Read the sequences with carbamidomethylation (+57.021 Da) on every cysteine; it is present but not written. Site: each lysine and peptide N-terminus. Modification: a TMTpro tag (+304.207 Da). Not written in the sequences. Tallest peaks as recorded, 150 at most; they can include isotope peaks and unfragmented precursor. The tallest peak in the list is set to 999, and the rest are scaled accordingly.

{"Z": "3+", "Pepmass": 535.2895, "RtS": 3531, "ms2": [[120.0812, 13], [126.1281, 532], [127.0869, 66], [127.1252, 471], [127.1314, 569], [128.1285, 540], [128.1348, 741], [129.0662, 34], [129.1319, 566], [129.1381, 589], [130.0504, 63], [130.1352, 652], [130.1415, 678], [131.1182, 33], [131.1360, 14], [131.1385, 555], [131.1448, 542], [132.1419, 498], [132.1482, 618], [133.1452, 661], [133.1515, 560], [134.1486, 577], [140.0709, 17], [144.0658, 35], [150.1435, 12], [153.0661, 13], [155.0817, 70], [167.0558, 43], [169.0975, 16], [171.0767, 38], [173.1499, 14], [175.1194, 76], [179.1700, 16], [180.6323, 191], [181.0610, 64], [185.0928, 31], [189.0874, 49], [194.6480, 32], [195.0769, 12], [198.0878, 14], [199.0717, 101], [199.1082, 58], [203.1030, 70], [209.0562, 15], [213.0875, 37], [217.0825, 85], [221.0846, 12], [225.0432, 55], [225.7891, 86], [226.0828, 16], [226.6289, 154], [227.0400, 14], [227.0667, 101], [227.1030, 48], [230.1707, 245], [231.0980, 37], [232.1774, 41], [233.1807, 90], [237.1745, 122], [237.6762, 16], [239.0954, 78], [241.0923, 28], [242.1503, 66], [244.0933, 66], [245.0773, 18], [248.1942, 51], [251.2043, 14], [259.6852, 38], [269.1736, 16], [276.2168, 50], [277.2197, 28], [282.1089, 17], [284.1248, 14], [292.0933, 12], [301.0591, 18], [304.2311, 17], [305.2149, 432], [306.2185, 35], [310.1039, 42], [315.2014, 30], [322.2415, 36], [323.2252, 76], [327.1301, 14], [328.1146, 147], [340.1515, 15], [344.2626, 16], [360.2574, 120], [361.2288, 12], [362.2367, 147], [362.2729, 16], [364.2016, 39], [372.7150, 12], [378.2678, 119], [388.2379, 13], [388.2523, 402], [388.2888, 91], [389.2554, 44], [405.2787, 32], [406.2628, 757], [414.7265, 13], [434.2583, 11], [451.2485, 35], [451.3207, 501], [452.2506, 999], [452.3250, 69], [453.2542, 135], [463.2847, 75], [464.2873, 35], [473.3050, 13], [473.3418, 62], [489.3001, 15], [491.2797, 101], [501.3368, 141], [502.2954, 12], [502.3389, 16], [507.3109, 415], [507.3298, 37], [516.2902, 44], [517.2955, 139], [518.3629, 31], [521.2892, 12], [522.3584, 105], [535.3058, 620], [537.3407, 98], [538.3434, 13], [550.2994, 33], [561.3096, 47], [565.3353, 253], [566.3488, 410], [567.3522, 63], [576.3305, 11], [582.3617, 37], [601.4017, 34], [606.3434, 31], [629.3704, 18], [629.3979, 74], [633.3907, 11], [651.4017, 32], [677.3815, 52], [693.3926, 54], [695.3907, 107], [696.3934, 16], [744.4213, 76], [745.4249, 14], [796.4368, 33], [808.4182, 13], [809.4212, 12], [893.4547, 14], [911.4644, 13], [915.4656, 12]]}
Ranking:
1. M(+15.99)LQDTEDK - 99%
Modified residues: oxidation on M1
Chemical formula: C55[13C]14H116N12[15N]4O24S
Mass error: +2.9 ppm
Bonds covered: 7 of 7
Stretches of unproven order: none
Assignments:
* 126.1281 = reporter
* 127.1252 = reporter
* 127.1314 = reporter
* 128.1285 = reporter
* 128.1348 = reporter
* 129.1319 = reporter
* 129.1381 = reporter
* 130.1352 = reporter
* 130.1415 = reporter
* 131.1360 = reporter
* 131.1385 = reporter
* 131.1448 = reporter
* 132.1419 = reporter
* 132.1482 = reporter
* 133.1452 = reporter
* 133.1515 = reporter
* 134.1486 = reporter
* 305.2149 = cleaved tag
* 306.2185 = cleaved tag iso1
* 451.3207 = y(1)
* 452.2506 = b(1)
* 452.3250 = y(1) iso1
* 453.2542 = b(1) iso1
* 501.3368 = b(2)-CH4SO
* 502.3389 = b(2)-CH4SO iso1
* 537.3407 = a(2)
* 538.3434 = a(2) iso1
* 565.3353 = b(2)
* 566.3488 = y(2)
* 567.3522 = y(2) iso1
* 629.3979 = b(3)-CH4SO
* 677.3815 = y(3)-H2O
* 693.3926 = b(3)
* 695.3907 = y(3)
* 696.3934 = y(3) iso1
* 744.4213 = b(4)-CH4SO
* 745.4249 = b(4)-CH4SO iso1
* 796.4368 = y(4)
* 808.4182 = b(4)
* 809.4212 = b(4) iso1
* 893.4547 = y(5)-H2O
* 911.4644 = y(5)

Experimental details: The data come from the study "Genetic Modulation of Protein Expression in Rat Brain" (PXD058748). organism=Rattus norvegicus. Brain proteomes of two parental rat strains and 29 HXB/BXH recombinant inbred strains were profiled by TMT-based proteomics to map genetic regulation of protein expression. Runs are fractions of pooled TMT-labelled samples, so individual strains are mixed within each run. The sample: material: whole brain. Digestion enzyme: trypsin. Which instrument and fragmentation? Orbitrap Fusion and HCD.